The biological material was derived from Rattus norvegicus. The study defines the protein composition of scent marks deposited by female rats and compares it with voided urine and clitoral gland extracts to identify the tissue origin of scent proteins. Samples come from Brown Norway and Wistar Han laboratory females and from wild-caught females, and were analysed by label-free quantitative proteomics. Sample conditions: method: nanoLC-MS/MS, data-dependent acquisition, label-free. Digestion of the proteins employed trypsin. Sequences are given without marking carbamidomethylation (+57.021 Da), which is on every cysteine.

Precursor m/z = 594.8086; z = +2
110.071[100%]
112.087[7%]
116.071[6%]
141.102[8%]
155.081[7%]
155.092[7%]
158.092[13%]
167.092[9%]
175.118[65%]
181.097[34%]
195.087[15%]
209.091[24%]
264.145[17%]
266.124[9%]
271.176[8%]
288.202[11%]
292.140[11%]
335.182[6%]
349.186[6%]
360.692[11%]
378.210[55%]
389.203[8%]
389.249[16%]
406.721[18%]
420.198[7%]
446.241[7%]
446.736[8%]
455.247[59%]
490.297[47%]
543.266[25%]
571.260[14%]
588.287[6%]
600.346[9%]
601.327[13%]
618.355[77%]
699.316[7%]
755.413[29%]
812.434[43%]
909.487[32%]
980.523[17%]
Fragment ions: y1 175.118, y2 288.202, y3 389.249, y4 490.297, y5 618.355, y6 755.413, y6++ 378.210, y7 812.434, y7++ 406.721, y8 909.487, y8++ 455.247, y9 980.523, b2 209.091, b6 571.260, b7 699.316, y1-NH3 158.092, y2-NH3 271.176, y5-H2O 600.346, y5-NH3 601.327, y8-H2O++ 446.241, y8-NH3++ 446.736, a2 181.097, a6 543.266, internal-PG 155.081, internal-GH-CO 167.092, internal-GH 195.087, internal-HQ 266.124, internal-PGH 292.140, internal-PGHQ 420.198, internal-PAPGHQ 588.287, Imm-H 110.071, Imm-R-NH3 112.087
Match: [Gln->pyro-Glu]-QPAPGHQTTLR
Probability: 99%
Modifications: cyclisation to pyroglutamate on the N-terminus | Formula: C51H81N17O16 | Calculated mass: 1187.6047 Da | Mass error: -1.7 ppm | Matched intensity: 92% | Bonds covered: 9 of 10 | Source protein: Complement C3 (C3, P01026) | Residues: 573-583 | Organism: Rattus norvegicus | Precursor neutral mass: 1187.603 Da